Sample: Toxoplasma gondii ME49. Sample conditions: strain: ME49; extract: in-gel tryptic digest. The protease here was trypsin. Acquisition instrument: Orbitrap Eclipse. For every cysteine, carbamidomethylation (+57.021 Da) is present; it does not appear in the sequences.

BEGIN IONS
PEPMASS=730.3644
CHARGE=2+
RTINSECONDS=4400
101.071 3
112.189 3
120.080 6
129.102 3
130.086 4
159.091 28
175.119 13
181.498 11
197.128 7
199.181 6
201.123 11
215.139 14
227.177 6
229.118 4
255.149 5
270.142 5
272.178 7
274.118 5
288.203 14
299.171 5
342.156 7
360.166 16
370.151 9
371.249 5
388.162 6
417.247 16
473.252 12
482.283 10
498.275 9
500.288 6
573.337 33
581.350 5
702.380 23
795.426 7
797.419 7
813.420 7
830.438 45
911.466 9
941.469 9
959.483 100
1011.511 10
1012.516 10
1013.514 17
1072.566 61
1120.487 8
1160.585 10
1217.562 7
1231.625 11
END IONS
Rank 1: GGSWLEQEGVELR, 99%
Modified residues: none
Theoretical neutral mass: 1458.7103 Da
Matched intensity: 63%
Bond coverage: 8 of 12
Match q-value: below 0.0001
Observed mass: 1458.714 Da
Annotated peaks:
959.483,y(8)
1072.566,y(9)
830.438,y(7)
573.337,y(5)
159.091,immonium W
702.380,y(6)
360.166,a(4)
417.247,y(3)
288.203,y(2)
175.119,y(1)
201.123,internal-VE-28
370.151,b(4)-18
941.469,y(8)-18
813.420,y(7)-17
388.162,b(4)
274.118,internal-SW
229.118,internal-VE
101.071,immonium Q